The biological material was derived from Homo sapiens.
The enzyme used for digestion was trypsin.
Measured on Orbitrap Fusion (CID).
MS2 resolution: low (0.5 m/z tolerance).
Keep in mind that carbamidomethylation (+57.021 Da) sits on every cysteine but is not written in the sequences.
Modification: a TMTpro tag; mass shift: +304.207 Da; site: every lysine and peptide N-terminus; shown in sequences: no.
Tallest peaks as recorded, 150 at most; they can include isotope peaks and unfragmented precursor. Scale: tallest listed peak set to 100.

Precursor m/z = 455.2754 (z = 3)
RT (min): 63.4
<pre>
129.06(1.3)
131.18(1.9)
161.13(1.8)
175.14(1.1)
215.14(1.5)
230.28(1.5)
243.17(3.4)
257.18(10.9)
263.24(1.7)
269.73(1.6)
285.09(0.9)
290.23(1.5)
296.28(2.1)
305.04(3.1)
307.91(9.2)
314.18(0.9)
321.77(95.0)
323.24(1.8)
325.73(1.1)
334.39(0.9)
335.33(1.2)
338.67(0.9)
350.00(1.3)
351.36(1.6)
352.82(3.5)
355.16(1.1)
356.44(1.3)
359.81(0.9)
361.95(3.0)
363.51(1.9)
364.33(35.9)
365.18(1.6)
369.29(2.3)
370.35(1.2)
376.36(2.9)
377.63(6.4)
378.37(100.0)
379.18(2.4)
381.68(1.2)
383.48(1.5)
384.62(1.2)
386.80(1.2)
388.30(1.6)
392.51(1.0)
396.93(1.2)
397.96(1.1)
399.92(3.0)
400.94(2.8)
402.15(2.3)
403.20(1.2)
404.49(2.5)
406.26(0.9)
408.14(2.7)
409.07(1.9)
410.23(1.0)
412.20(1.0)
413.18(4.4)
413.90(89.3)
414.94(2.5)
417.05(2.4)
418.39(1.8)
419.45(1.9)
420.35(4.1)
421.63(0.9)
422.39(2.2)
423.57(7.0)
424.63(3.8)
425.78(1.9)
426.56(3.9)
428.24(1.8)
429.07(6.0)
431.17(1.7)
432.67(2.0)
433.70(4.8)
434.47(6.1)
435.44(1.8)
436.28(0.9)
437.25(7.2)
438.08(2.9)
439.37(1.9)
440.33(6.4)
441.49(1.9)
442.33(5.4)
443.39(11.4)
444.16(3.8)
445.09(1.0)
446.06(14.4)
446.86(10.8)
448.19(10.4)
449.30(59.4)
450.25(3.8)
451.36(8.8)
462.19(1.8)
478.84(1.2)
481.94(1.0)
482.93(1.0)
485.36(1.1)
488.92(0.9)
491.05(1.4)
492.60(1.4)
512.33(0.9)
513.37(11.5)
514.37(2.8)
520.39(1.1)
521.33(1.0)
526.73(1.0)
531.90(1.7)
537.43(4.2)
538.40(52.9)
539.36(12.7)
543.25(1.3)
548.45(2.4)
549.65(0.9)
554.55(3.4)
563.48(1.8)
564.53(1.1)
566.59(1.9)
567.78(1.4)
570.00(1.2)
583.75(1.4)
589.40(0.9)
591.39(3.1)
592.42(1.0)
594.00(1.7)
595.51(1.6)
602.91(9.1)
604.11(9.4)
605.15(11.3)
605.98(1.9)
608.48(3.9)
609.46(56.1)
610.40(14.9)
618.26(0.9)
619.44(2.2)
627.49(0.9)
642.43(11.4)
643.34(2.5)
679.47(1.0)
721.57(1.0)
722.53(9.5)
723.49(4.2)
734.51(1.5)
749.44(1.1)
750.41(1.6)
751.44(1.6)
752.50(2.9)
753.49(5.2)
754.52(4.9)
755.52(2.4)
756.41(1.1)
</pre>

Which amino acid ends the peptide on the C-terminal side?
Lysine (K).

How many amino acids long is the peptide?
Peptide length = 7 residues.

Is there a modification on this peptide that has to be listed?
Modifications to report: none.

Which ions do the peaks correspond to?
y1 +K at 451.36, y2 +S at 538.40, y3 +A at 609.46, y4 +I at 722.53, b1 +A at 376.36, b2 +H at 513.37, b2^2 at 257.18, b3 +E at 642.43, b3^2 at 321.77, b4^2 +I at 378.37, b5^2 +A at 413.90, y3-18 at 591.39, prec-18^3 at 449.30, b2+i at 514.37, y2+i at 539.36, y3-18+i at 592.42, y3+i at 610.40, b3+i at 643.34, y4+i at 723.49

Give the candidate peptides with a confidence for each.
AHEIASK
Probability: 98%

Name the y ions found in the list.
y1, y2, y3 and y4.

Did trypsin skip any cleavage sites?
None present.